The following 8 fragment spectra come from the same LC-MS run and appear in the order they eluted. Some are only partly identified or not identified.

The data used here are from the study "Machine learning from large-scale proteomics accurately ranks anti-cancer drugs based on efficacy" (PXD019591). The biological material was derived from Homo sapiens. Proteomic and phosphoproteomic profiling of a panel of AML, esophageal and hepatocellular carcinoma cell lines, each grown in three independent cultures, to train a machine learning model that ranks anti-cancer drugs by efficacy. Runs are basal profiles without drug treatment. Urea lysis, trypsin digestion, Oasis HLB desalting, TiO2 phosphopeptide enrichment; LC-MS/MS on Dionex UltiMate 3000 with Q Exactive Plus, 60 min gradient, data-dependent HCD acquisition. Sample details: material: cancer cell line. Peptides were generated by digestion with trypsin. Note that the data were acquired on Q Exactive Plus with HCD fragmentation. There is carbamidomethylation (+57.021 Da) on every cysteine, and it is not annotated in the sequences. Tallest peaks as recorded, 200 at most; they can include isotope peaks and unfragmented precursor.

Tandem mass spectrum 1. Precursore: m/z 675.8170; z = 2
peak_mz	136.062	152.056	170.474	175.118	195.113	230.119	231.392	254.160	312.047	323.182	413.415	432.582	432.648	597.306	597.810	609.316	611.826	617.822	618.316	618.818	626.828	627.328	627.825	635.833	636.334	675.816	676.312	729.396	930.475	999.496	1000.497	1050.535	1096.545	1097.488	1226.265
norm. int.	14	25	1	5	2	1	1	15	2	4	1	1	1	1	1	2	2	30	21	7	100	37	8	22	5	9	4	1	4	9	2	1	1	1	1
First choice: RPS(ph)SNLNNNVR (prob. 98%)
Calculated monoisotopic mass: 1349.6201 Da
Order not fixed by the main ion series: R1-P2, S4-N5, L6-V10
Fragment assignments: 175.12 [y1 +R], 729.40 [y6], 930.48 [y8 +SN], 1097.49 [y9 +S(ph)], 254.16 [b2 +RP], 999.50 [y9-H3PO4], 1096.55 [y10-H3PO4], 323.18 [b3-H3PO4], 626.83 [precursor-H3PO4^2+], 675.82 [precursor^2+], 627.33 [precursor-H3PO4^2+ iso1], 627.83 [precursor-H3PO4^2+ iso2], 676.31 [precursor^2+ iso1], 1000.50 [y9-H3PO4 iso1]

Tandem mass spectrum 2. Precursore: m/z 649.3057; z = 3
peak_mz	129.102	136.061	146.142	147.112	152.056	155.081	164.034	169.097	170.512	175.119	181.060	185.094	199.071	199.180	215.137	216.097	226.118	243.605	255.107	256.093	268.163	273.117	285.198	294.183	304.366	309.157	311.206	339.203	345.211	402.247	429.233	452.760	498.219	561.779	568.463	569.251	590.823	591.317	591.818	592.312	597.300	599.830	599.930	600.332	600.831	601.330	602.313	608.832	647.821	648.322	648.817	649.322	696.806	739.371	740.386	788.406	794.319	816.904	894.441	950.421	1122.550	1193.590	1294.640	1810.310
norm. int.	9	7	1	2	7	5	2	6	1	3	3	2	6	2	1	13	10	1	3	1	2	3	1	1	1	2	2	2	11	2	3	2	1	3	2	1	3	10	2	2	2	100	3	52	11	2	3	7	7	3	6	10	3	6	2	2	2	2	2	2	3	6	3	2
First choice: SQGPALTAS(ph)QSVHEQPTK (prob. 55%); SQGPALTASQS(ph)VHEQPTK (prob. 40%)
Fragment assignments under the best match: 147.11 [y1 +K], 345.21 [y3 +PT], 602.31 [y5 +EQ], 739.37 [y6 +H], 696.81 [y12^2+], 216.10 [b2 +SQ], 273.12 [b3 +G], 129.10 [y1-H2O], 1122.55 [y10-H3PO4], 561.78 [y10-H3PO4^2+], 1193.59 [y11-H3PO4], 597.30 [y11-H3PO4^2+], 1294.64 [y12-H3PO4], 788.41 [y15-H3PO4^2+], 199.07 [b2-NH3], 255.11 [b3-H2O], 256.09 [b3-NH3], 226.12 [internal GPA], 339.20 [internal GPAL]

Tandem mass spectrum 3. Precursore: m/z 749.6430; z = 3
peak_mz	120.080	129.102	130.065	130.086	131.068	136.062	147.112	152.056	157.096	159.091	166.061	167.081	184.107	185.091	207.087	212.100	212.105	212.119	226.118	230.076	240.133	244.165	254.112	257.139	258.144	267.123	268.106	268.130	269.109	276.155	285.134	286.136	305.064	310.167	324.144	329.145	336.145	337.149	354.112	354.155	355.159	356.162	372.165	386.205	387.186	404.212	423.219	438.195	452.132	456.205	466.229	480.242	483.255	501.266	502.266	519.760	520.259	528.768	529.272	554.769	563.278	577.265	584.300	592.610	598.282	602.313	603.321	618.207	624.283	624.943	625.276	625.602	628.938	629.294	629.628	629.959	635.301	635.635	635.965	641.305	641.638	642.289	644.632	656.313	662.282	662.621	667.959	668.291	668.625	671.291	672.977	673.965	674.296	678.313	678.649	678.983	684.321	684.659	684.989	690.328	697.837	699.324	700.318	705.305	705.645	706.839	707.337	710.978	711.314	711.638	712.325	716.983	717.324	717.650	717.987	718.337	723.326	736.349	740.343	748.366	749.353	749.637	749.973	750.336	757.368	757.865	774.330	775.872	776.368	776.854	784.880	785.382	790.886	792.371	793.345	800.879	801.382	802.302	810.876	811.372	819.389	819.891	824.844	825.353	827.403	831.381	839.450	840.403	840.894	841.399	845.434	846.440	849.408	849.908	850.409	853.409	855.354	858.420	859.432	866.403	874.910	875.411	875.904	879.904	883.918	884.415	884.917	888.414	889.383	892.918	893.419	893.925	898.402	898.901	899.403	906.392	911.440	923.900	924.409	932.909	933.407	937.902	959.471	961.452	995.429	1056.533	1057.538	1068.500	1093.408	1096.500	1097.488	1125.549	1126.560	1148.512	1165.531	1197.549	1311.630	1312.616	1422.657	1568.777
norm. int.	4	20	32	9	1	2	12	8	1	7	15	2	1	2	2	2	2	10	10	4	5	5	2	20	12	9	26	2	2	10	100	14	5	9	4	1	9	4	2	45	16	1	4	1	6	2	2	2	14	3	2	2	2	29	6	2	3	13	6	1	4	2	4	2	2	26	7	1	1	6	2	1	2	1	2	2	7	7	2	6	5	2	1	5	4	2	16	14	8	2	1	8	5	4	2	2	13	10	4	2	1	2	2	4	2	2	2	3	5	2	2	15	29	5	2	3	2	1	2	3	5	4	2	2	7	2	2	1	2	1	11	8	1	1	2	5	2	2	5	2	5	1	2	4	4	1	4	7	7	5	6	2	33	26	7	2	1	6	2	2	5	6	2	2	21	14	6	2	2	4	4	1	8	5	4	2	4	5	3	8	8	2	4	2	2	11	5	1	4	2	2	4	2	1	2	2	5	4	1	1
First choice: FHS(ph)PSTTWS(ph)PNKDTPQEK (prob. 99%)
Calculated monoisotopic mass: 2245.9082 Da
Order not fixed by the main ion series: F1-H2, P4-T7, W8-S9, K12-D13
Fragment assignments: 147.11 [y1 +K], 276.16 [y2 +E], 404.21 [y3 +Q], 501.27 [y4 +P], 602.31 [y5 +T], 845.43 [y7 +KD], 423.22 [y7^2+], 959.47 [y8 +N], 480.24 [y8^2+], 1056.53 [y9 +P], 528.77 [y9^2+], 705.31 [y11^2+ +WS(ph)], 898.40 [y15^2+], 285.13 [b2 +FH], 452.13 [b3 +S(ph)], 129.10 [y1-H2O], 130.09 [y1-NH3], 258.14 [y2-H2O], 386.21 [y3-H2O], 387.19 [y3-NH3], 483.26 [y4-H2O], 584.30 [y5-H2O], 699.32 [y6-H2O], 700.32 [y6-NH3], 519.76 [y9-H2O^2+], 520.26 [y9-NH3^2+], 1125.55 [y10-H3PO4], 563.28 [y10-H3PO4^2+], 1311.63 [y11-H3PO4], 656.31 [y11-H3PO4^2+], 706.84 [y12-H3PO4^2+], 757.37 [y13-H3PO4^2+], 800.88 [y14-H3PO4^2+], 849.41 [y15-H3PO4^2+], 889.38 [y15-H2O^2+], 932.91 [y16-H3PO4^2+], 267.12 [b2-H2O], 354.16 [b3-H3PO4], 618.21 [b5-H2O], 1093.41 [b9-H3PO4], 824.84 [b14-H3PO4^2+], 257.14 [a2], 716.98 [precursor-H3PO4^3+], 749.64 [precursor^3+], 157.10 [internal PS-CO], 167.08 [internal PS-H2O], 185.09 [internal PS], 226.12 [internal PQ], 268.13 [internal PST-H2O], 286.14 [internal PST], 305.06 [internal HS(ph)], 337.15 [internal PQE-H2O], 355.16 [internal PQE], 456.21 [internal TPQE], 120.08 [F immonium], 159.09 [W immonium], 356.16 [internal PQE iso1], 502.27 [y4 iso1], 529.27 [y9^2+ iso1], 603.32 [y5 iso1], 707.34 [y12-H3PO4^2+ iso1], 717.32 [precursor-H3PO4^3+ iso1], 749.97 [precursor^3+ iso1], 757.87 [y13-H3PO4^2+ iso1], 801.38 [y14-H3PO4^2+ iso1], 846.44 [y7 iso1], 849.91 [y15-H3PO4^2+ iso1], 850.41 [y15-H3PO4^2+ iso2], 898.90 [y15^2+ iso1], 899.40 [y15^2+ iso2], 933.41 [y16-H3PO4^2+ iso1], 1057.54 [y9 iso1], 1126.56 [y10-H3PO4 iso1]

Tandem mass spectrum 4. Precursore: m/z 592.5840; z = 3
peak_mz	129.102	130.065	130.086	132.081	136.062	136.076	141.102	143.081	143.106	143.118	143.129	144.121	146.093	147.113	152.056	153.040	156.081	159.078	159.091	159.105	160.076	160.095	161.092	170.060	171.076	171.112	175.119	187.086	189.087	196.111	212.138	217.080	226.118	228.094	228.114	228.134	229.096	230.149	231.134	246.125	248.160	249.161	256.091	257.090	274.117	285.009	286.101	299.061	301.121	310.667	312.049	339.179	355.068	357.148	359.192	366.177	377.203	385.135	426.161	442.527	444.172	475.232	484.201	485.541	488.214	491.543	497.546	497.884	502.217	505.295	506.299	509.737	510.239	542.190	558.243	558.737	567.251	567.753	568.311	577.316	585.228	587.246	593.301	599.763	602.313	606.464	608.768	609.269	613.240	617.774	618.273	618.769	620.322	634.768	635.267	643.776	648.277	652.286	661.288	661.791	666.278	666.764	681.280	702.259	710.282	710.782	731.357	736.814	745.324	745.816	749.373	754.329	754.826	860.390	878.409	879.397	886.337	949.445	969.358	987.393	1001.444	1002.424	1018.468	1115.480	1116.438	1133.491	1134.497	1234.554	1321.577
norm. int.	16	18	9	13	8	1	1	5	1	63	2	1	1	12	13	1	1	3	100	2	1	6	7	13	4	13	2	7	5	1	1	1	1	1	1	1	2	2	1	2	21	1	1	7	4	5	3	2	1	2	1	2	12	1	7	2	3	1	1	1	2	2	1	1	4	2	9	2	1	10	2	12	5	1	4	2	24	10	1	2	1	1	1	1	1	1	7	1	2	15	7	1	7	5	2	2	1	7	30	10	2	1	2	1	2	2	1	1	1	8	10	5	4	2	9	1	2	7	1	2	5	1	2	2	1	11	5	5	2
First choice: GLWSTDS(ph)AEEDKETK (prob. 99%)
Calculated monoisotopic mass: 1774.7299 Da
Order not fixed by the main ion series: G1-L2, T5-D6
Fragment assignments: 147.11 [y1 +K], 248.16 [y2 +T], 377.20 [y3 +E], 505.30 [y4 +K], 620.32 [y5 +D], 310.67 [y5^2+], 749.37 [y6 +E], 878.41 [y7 +E], 949.45 [y8 +A], 475.23 [y8^2+], 1116.44 [y9 +S(ph)], 558.74 [y9^2+], 666.76 [y11^2+ +TD], 710.28 [y12^2+ +S], 171.11 [b2 +GL], 129.10 [y1-H2O], 130.09 [y1-NH3], 230.15 [y2-H2O], 231.13 [y2-NH3], 359.19 [y3-H2O], 602.31 [y5-H2O], 731.36 [y6-H2O], 366.18 [y6-H2O^2+], 860.39 [y7-H2O], 1018.47 [y9-H3PO4], 509.74 [y9-H3PO4^2+], 1133.49 [y10-H3PO4], 567.25 [y10-H3PO4^2+], 1234.55 [y11-H3PO4], 617.77 [y11-H3PO4^2+], 1321.58 [y12-H3PO4], 661.29 [y12-H3PO4^2+], 754.33 [y13-H3PO4^2+], 339.18 [b3-H2O], 143.12 [a2], 161.09 [internal ST-CO], 171.08 [internal ST-H2O], 189.09 [internal ST], 217.08 [internal TD], 246.13 [internal WS-CO], 274.12 [internal WS], 502.22 [internal EEDK], 159.09 [W immonium], 144.12 [a2 iso1], 160.10 [W immonium iso1], 249.16 [y2 iso1], 506.30 [y4 iso1], 510.24 [y9-H3PO4^2+ iso1], 567.75 [y10-H3PO4^2+ iso1], 618.27 [y11-H3PO4^2+ iso1], 618.77 [y11-H3PO4^2+ iso2], 661.79 [y12-H3PO4^2+ iso1], 710.78 [y12^2+ iso1], 754.83 [y13-H3PO4^2+ iso1], 1134.50 [y10-H3PO4 iso1]

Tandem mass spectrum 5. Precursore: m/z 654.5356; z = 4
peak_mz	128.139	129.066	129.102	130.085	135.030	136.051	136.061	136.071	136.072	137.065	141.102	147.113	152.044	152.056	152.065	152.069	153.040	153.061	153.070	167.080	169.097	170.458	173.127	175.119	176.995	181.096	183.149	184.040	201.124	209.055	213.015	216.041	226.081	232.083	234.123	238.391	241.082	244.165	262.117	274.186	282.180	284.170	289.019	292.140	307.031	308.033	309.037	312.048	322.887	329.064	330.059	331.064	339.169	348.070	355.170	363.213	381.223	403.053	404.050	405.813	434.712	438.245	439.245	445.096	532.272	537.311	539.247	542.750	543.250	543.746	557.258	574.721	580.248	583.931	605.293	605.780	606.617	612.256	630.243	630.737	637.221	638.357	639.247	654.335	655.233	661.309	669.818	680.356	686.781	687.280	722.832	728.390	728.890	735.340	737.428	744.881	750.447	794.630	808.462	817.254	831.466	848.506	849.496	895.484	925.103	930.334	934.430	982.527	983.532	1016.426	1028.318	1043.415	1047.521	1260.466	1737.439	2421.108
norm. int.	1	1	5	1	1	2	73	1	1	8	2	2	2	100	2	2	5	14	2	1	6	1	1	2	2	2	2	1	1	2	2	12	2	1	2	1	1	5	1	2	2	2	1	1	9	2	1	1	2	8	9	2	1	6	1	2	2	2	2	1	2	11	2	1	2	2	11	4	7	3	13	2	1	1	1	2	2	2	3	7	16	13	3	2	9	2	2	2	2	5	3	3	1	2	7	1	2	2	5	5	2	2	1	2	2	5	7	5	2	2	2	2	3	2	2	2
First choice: QSRPCM(ox)EENELY(ph)SSAVTVGPHK (prob. 98%)
Calculated monoisotopic mass: 2614.1193 Da
Order not fixed by the main ion series: Q1-N9, L11-Y12
Fragment assignments: 147.11 [y1 +K], 284.17 [y2 +H], 381.22 [y3 +P], 438.25 [y4 +G], 537.31 [y5 +V], 638.36 [y6 +T], 737.43 [y7 +V], 808.46 [y8 +A], 895.48 [y9 +S], 982.53 [y10 +S], 669.82 [y12^2+ +LY(ph)], 574.72 [b9^2+], 639.25 [b10^2+ +E], 129.10 [y1-H2O], 130.09 [y1-NH3], 363.21 [y3-H2O], 661.31 [y12-NH3^2+], 355.17 [b3-NH3], 612.26 [b5-NH3], 1260.47 [b10-NH3], 630.24 [b10-H2O^2+], 630.74 [b10-NH3^2+], 686.78 [b11-H2O^2+], 687.28 [b11-NH3^2+], 136.07 [Y immonium], 216.04 [Y(ph) immonium], 439.25 [y4 iso1], 983.53 [y10 iso1]

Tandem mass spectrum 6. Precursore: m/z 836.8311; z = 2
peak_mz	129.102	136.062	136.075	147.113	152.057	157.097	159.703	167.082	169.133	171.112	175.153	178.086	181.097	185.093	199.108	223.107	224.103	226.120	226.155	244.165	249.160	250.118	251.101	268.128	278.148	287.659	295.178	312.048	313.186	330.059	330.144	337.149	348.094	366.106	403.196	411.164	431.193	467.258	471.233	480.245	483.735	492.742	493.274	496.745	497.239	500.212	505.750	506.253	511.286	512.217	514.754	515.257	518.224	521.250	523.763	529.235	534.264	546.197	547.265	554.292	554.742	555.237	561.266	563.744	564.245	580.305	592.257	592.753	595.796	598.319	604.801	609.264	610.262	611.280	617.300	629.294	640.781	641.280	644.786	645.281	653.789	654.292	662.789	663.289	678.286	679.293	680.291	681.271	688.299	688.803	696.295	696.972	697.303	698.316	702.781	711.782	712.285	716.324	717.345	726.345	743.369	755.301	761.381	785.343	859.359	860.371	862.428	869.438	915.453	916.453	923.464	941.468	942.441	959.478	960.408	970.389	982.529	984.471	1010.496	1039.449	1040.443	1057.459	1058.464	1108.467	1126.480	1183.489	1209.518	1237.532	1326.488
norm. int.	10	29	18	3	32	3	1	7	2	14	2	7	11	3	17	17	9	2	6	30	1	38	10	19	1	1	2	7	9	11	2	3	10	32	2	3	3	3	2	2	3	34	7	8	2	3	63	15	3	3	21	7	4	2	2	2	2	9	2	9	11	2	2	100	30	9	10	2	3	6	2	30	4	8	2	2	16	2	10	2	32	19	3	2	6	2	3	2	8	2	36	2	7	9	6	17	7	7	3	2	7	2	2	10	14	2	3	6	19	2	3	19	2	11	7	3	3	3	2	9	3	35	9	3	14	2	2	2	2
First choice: YSPTS(ph)PTYSPTS(ph)PK (prob. 95%)
Calculated monoisotopic mass: 1671.6471 Da
Order not fixed by the main ion series: P3-S5, P10-T11
Fragment assignments: 147.11 [y1 +K], 244.17 [y2 +P], 411.16 [y3 +S(ph)], 609.26 [y5 +PT], 696.30 [y6 +S], 859.36 [y7 +Y], 960.41 [y8 +T], 1057.46 [y9 +P], 529.24 [y9^2+], 711.78 [y12^2+ +PTS(ph)], 755.30 [y13^2+ +S], 251.10 [b2 +YS], 129.10 [y1-H2O], 226.16 [y2-H2O], 313.19 [y3-H3PO4], 511.29 [y5-H3PO4], 598.32 [y6-H3PO4], 678.29 [y6-H2O], 761.38 [y7-H3PO4], 862.43 [y8-H3PO4], 959.48 [y9-H3PO4], 1039.45 [y9-H2O], 480.25 [y9-H3PO4^2+], 1126.48 [y10-H3PO4], 563.74 [y10-H3PO4^2+], 662.79 [y12-H3PO4^2+], 702.78 [y12-H2O^2+], 330.14 [b3-H2O], 431.19 [b4-H2O], 518.22 [b5-H3PO4], 716.32 [b7-H3PO4], 223.11 [a2], 348.09 [internal PTS(ph)-H2O], 366.11 [internal PTS(ph)], 136.08 [Y immonium], 564.25 [y10-H3PO4^2+ iso1], 610.26 [y5 iso1], 663.29 [y12-H3PO4^2+ iso1], 679.29 [y6-H2O iso1], 697.30 [y6 iso1], 712.29 [y12^2+ iso1], 1058.46 [y9 iso1]

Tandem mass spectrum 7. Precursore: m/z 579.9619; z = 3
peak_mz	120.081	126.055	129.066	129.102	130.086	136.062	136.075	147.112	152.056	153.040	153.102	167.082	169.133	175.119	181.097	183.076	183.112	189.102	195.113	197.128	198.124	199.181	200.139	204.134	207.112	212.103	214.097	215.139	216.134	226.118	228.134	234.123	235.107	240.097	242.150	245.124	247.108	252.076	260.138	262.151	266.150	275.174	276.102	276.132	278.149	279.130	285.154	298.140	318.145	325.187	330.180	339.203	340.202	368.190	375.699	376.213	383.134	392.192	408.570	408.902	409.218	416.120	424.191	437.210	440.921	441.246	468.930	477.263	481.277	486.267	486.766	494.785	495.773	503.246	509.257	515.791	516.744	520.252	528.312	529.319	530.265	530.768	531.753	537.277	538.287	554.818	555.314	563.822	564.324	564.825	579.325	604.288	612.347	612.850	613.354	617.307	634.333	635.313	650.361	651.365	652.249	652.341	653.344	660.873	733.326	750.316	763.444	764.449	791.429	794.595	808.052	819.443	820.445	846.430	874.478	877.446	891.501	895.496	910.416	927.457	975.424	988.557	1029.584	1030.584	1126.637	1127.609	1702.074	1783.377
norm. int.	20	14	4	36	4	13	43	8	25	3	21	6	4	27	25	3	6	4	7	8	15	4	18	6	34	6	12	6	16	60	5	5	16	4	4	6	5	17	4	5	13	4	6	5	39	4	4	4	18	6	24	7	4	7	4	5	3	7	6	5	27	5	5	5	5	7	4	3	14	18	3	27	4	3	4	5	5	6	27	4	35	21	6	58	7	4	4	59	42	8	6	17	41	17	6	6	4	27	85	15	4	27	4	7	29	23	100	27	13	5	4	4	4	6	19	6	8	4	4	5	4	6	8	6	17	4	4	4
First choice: SKS(ph)PVGNPQLIQFSR (prob. 95%)
Calculated monoisotopic mass: 1736.8611 Da
Order not fixed by the main ion series: S1-K2, P4-N7
Fragment assignments: 175.12 [y1 +R], 262.15 [y2 +S], 409.22 [y3 +F], 537.28 [y4 +Q], 650.36 [y5 +I], 763.44 [y6 +L], 891.50 [y7 +Q], 988.56 [y8 +P], 494.79 [y8^2+], 216.13 [b2 +SK], 383.13 [b3 +S(ph)], 750.32 [b7], 424.19 [b8^2+ +P], 975.42 [b9 +Q], 245.12 [y2-NH3], 392.19 [y3-NH3], 520.25 [y4-NH3], 260.14 [y4-H2O^2+], 874.48 [y7-NH3], 486.27 [y8-NH3^2+], 198.12 [b2-H2O], 285.15 [b3-H3PO4], 481.28 [b5-H3PO4], 652.34 [b7-H3PO4], 877.45 [b9-H3PO4], 495.77 [b10-H3PO4^2+], 339.20 [internal PQL], 368.19 [internal PVGN], 120.08 [F immonium], 486.77 [y8-NH3^2+ iso1], 651.37 [y5 iso1], 653.34 [b7-H3PO4 iso1], 764.45 [y6 iso1]

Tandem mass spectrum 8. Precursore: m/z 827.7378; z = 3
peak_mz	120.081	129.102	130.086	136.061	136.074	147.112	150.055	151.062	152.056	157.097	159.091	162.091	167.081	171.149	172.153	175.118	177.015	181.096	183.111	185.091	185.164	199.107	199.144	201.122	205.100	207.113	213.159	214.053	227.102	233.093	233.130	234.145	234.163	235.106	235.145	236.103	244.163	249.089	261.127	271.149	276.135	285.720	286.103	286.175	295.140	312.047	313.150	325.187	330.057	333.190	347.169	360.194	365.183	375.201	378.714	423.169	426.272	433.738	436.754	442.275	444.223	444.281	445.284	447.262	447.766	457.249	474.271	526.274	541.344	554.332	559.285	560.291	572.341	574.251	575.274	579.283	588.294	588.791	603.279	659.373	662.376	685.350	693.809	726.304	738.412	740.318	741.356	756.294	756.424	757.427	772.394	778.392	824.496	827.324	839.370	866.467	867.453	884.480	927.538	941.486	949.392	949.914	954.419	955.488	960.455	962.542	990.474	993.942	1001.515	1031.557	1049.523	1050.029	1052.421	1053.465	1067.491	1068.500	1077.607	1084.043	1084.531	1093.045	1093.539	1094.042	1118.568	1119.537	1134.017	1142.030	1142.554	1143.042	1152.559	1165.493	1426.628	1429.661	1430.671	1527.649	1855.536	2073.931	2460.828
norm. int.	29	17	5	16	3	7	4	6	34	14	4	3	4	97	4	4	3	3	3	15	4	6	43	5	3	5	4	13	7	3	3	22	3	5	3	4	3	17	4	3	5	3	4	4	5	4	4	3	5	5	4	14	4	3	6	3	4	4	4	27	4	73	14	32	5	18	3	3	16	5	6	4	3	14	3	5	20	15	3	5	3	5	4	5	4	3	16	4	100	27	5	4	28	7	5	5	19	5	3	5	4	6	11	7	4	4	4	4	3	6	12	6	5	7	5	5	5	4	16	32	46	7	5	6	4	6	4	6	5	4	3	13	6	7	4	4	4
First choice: VVSSEGGRPS(ph)VDLSFQPSQPLSK (prob. 98%)
Calculated monoisotopic mass: 2480.1948 Da
Order not fixed by the main ion series: S4-E5, G6-R8, P9-L13, P20-L21
Fragment assignments: 147.11 [y1 +K], 234.15 [y2 +S], 444.28 [y4 +PL], 572.34 [y5 +Q], 659.37 [y6 +S], 756.42 [y7 +P], 378.71 [y7^2+], 884.48 [y8 +Q], 1031.56 [y9 +F], 1118.57 [y10 +S], 990.47 [y18^2+], 1142.03 [y21^2+ +SSE], 199.14 [b2 +VV], 286.18 [b3 +S], 772.39 [b8], 129.10 [y1-H2O], 130.09 [y1-NH3], 426.27 [y4-H2O], 554.33 [y5-H2O], 738.41 [y7-H2O], 866.47 [y8-H2O], 867.45 [y8-NH3], 433.74 [y8-H2O^2+], 941.49 [y18-H3PO4^2+], 1049.52 [y20-H3PO4^2+], 1093.05 [y21-H3PO4^2+], 1152.56 [b12-H3PO4], 171.15 [a2], 157.10 [internal PS-CO], 167.08 [internal PS-H2O], 183.11 [internal LS-H2O], 185.09 [internal PS], 201.12 [internal LS], 207.11 [internal SF-CO], 235.11 [internal SF], 271.15 [internal GGR], 276.14 [internal FQ], 295.14 [internal QPS-H2O], 313.15 [internal QPS], 120.08 [F immonium], 172.15 [a2 iso1], 445.28 [y4 iso1], 757.43 [y7 iso1], 1050.03 [y20-H3PO4^2+ iso1], 1093.54 [y21-H3PO4^2+ iso1], 1094.04 [y21-H3PO4^2+ iso2]